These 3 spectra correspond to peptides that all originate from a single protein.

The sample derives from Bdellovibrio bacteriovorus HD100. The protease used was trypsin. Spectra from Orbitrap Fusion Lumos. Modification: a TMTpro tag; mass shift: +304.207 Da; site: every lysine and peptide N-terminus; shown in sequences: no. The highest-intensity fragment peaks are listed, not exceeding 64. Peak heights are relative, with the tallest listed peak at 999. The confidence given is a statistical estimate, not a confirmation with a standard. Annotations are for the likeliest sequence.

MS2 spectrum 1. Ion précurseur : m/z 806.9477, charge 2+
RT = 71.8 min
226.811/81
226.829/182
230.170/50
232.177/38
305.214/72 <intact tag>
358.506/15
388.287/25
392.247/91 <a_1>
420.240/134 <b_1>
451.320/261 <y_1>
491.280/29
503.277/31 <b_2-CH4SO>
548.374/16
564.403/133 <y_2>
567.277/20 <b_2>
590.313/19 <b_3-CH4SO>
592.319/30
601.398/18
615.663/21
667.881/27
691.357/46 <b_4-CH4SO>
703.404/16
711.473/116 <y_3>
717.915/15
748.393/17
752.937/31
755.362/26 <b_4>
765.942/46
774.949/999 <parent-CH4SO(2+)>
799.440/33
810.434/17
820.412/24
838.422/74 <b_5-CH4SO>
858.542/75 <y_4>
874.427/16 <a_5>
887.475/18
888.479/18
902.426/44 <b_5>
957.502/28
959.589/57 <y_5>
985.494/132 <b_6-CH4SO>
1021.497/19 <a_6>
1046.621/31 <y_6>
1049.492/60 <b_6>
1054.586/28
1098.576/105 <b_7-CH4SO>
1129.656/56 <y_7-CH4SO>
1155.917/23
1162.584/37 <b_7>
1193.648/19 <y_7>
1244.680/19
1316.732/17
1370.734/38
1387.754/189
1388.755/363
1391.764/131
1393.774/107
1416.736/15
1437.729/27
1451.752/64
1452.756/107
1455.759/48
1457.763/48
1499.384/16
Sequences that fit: {"DM[Oxidation]STFFIK": "99%"}

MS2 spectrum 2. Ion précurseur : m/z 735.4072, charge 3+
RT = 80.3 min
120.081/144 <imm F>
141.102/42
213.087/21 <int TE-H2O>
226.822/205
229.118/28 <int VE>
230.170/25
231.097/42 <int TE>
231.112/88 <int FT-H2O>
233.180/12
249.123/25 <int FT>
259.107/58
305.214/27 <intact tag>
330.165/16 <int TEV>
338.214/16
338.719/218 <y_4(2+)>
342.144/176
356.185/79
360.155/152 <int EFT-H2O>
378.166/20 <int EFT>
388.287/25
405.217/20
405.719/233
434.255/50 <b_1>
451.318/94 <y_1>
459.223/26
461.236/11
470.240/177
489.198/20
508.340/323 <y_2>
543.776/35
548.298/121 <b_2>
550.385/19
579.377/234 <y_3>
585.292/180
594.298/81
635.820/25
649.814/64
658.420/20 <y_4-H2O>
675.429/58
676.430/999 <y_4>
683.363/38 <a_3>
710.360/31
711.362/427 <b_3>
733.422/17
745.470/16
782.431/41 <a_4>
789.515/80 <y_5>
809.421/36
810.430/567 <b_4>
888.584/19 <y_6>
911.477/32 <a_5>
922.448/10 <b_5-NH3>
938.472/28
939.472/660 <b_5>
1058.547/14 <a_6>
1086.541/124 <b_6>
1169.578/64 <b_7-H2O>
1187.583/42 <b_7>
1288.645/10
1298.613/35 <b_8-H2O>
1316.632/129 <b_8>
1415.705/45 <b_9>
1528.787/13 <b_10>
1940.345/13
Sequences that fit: {"ENYVEFTEVLPAGK": "99%"}

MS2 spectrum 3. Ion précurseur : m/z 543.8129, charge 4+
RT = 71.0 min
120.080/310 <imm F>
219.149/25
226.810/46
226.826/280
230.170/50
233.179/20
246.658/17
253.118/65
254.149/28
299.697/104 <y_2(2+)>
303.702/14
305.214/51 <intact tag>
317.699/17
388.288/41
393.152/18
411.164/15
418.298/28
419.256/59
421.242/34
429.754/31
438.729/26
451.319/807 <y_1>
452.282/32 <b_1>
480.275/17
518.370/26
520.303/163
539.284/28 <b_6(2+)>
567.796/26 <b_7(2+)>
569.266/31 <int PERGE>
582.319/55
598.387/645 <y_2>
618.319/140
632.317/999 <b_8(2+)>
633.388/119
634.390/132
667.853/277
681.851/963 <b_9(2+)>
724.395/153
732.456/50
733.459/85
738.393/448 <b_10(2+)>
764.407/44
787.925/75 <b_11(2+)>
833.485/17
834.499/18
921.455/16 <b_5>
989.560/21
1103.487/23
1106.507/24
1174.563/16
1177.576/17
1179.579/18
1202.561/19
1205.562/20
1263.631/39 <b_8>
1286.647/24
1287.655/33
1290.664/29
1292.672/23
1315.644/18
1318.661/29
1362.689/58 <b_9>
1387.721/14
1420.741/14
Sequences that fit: {"FNEPERGEVIVFK": "99%"}

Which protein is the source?
Signal peptidase I (lepB, Q6MPK1).

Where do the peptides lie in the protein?
FNEPERGEVIVFK (80-92), DMSTFFIK (96-103), ENYVEFTEVLPAGK (157-170).

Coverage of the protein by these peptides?
35 of 262 residues (13%).